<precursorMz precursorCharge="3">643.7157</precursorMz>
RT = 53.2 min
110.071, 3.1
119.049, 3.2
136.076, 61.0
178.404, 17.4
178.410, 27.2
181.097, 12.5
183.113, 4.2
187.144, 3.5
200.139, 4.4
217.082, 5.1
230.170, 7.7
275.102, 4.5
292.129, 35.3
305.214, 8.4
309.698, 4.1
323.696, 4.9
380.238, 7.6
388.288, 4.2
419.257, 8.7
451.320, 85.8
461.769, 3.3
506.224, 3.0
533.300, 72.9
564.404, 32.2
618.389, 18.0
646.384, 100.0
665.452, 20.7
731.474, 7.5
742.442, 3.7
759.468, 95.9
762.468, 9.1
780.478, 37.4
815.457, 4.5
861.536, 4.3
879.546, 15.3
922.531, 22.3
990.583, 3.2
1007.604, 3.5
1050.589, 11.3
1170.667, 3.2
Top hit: (tmtpro)-NNLIYQVDTLK(tmtpro), probability 99%
Molecular formula: C75[13C]14H147N17[15N]4O25
Theoretical neutral mass: 1928.1228 Da
Intensity explained: 85%
Bond coverage: 10 of 10
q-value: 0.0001
From protein: Leucine-rich repeat flightless-interacting protein 2 (LRRFIP2, Q9Y608)
Position in protein: 394-404
Observed mass: 1928.125 Da
Residues whose order the peaks leave open: none
Annotated peaks: b(3) at 646.384, b(4) at 759.468, y(1) at 451.320, b(2) at 533.300, imm Y at 136.076, y(4) at 780.478, internal YQ at 292.129, y(2) at 564.404, b(5) at 922.531, y(3) at 665.452, a(3) at 618.389, y(5) at 879.546, b(6) at 1050.589, y(4)-H2O at 762.468, b(1) at 419.257, tag ion at 305.214, a(4) at 731.474, internal DT at 217.082, y(5)-H2O at 861.536, b(4)-NH3 at 742.442, y(6) at 1007.604, y(7) at 1170.667, y(6)-NH3 at 990.583, internal YQVD at 506.224

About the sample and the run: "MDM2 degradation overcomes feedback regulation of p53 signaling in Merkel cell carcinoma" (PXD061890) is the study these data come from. Sample from Homo sapiens. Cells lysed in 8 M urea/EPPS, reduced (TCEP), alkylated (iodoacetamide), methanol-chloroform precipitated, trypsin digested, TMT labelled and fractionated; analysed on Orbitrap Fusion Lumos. The sample was digested using trypsin. Acquired on Orbitrap Fusion Lumos with HCD.